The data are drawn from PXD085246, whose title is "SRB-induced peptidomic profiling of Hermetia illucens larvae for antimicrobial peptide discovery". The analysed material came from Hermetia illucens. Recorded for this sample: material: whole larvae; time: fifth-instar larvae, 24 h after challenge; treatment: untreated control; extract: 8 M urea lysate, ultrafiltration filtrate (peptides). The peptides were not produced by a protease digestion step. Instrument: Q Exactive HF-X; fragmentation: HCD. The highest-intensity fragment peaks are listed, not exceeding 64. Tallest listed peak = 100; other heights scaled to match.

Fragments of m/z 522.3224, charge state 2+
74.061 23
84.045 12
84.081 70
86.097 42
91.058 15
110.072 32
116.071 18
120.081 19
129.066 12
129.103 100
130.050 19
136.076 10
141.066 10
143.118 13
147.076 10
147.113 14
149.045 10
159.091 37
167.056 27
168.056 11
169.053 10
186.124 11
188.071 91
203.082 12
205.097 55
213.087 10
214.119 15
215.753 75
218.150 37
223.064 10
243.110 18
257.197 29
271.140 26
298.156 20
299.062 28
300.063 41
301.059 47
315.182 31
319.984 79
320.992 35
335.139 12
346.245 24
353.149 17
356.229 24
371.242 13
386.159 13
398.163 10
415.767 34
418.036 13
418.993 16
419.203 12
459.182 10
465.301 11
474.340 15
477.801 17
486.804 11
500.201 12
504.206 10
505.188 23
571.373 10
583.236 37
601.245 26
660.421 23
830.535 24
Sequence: GGVGLWKKKA, high
Modifications: none
Monoisotopic mass: 1042.6287 Da
Precursor mass error: +1.4 ppm
Explained intensity: 23%
Backbone bonds with an ion: 8 of 9
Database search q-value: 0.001
Ions assigned: K-NH3 immonium at 84.081, L/I immonium at 86.097, W immonium at 159.091, a3 at 186.124, b3 at 214.119, y2 at 218.150, b4 at 271.140, y3 at 346.245, y7(2+) at 415.767, y8(2+) at 465.301, y4 at 474.340, b9(2+) at 477.801, y5 at 660.421